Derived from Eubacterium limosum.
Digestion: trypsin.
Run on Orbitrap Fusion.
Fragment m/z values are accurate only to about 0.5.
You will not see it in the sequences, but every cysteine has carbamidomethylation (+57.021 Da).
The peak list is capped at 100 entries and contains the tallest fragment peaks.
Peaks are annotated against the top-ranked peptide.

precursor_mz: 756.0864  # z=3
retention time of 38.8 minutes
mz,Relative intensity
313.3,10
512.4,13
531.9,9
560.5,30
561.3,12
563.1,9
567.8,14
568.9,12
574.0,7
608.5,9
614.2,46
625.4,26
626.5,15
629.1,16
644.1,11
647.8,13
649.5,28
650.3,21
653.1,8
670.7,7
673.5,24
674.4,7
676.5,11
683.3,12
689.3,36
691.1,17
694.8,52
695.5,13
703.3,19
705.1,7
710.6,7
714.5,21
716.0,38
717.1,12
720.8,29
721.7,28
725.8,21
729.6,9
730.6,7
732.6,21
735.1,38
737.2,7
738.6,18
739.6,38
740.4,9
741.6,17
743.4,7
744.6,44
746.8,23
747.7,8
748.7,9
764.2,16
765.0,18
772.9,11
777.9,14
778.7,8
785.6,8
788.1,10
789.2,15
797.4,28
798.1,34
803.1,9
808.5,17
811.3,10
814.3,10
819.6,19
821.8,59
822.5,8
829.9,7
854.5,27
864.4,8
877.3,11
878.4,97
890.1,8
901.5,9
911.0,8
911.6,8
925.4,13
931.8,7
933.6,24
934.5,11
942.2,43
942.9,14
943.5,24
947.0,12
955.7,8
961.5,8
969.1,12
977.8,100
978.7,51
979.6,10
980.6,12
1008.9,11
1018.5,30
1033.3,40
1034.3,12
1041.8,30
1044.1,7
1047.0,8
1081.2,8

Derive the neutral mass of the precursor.
A neutral mass of 2265.237 Da follows from (m/z − 1.00728) × 3.

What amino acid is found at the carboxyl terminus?
Arginine [R].

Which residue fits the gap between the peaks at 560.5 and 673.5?
Gap: 113.0 | Match: leucine or isoleucine (L/I) | Residue mass: 113.1

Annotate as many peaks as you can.
560.5 (y5) | 673.5 (y6 +L) | 574.0 (y10²⁺) | 647.8 (y11²⁺ +F) | 716.0 (y12²⁺ +H) | 821.8 (y14²⁺ +NP) | 878.4 (y15²⁺ +I) | 942.2 (y16²⁺ +Q) | 977.8 (y17²⁺ +A) | 1041.8 (y18²⁺ +Q) | 694.8 (y18³⁺) | 313.3 (b3 +ALQ) | 512.4 (b5 +AQ) | 625.4 (b6 +I) | 739.6 (b7 +N) | 691.1 (b12²⁺) | 911.0 (b16²⁺) | 961.5 (b17²⁺ +T) | 1018.5 (b18²⁺ +I) | 1047.0 (b19²⁺ +G) | 561.3 (y5 isotope) | 674.4 (y6 isotope) | 740.4 (b7 isotope)

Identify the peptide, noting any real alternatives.
ALQAQINPHFLFNVLNTIGR (firm)

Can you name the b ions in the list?
b3, b5, b6, b7, b12, b16, b17, b18 and b19.